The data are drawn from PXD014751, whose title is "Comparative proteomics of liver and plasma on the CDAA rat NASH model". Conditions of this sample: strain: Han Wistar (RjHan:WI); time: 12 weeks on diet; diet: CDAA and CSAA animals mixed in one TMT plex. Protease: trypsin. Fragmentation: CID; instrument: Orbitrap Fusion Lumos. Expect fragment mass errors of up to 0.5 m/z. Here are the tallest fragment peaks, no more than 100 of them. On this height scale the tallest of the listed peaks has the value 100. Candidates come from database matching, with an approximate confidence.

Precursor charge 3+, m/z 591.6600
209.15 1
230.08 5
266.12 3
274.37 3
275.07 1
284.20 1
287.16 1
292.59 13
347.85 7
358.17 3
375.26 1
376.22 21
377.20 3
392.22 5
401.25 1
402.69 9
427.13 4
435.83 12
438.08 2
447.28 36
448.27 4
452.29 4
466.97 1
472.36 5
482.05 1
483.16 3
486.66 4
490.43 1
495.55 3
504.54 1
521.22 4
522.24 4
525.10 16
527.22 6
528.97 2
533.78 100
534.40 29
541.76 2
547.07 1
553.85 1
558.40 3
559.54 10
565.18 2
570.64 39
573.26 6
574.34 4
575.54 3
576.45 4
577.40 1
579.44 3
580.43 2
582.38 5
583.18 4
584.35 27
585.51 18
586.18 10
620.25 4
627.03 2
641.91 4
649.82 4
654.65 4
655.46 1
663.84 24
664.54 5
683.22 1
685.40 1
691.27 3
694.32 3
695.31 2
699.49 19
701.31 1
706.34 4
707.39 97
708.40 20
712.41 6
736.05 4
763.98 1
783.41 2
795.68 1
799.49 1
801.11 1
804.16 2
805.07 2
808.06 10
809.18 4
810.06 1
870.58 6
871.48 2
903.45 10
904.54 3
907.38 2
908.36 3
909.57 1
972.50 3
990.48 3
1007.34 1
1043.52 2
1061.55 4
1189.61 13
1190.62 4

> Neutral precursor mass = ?
Computed: 1771.958 Da. Method: (m/z − 1.00728) × 3.

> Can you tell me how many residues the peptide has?
12 residues in total.

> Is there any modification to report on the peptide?
Yes. To report: a TMT 6/10/11-plex tag on the N-terminus and a TMT 6/10/11-plex tag on K12.

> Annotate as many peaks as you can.
y8^2 at 533.78 | b4 at 707.39 | y2 at 447.28 | y3 at 584.35 | b10^2 at 663.84 | y1 at 376.22 | b11^2 or y11-18^2 at 699.49 | b9 at 1189.61 | y3^2 at 292.59 | y6^2 at 435.83 | b6 at 903.45 | b5^2 at 402.69 | y4 at 712.41 | y6 at 870.58 | y5^2 at 392.22 | b9 isotope at 1190.62 | b2 at 521.22 | b8 at 1061.55 | b6^2 at 452.29 | y2 isotope at 448.27 | b7 at 990.48 | b7-18 at 972.50 | y1 isotope at 377.20 | b6 isotope at 904.54 | b1 at 358.17 | y6 isotope at 871.48

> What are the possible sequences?
(tmt)-QYADPVSAQHAK(tmt) (0.99)

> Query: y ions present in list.
y1, y2, y3, y4, y5, y6 and y8.

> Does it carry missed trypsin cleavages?
None.

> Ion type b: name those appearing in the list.
b1, b2, b4, b5, b6, b7, b8, b9 and b10.